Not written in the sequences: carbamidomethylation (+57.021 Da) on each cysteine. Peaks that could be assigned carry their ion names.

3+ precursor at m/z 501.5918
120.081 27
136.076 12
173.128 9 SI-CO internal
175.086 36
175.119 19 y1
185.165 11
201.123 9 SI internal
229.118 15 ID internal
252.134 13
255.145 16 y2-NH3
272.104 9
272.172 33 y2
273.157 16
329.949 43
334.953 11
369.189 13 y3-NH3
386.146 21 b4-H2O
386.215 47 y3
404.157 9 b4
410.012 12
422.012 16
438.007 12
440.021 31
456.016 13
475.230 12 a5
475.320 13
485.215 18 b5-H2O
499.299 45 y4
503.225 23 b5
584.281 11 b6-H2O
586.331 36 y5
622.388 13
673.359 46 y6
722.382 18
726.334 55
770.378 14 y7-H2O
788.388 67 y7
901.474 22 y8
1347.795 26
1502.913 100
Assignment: GGSW[+15.9949]VVIDSSINPR (0.70)

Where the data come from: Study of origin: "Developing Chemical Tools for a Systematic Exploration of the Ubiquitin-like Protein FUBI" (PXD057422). This sample is of Homo sapiens origin. Experimental condition: strain: HEK293T; material: cell lysate pulldown; extract: neutravidin affinity pulldown. Digested with trypsin. Instrument | Orbitrap Exploris 480. Fragment m/z values are singly charged equivalents where a charge could be assigned, and as recorded otherwise.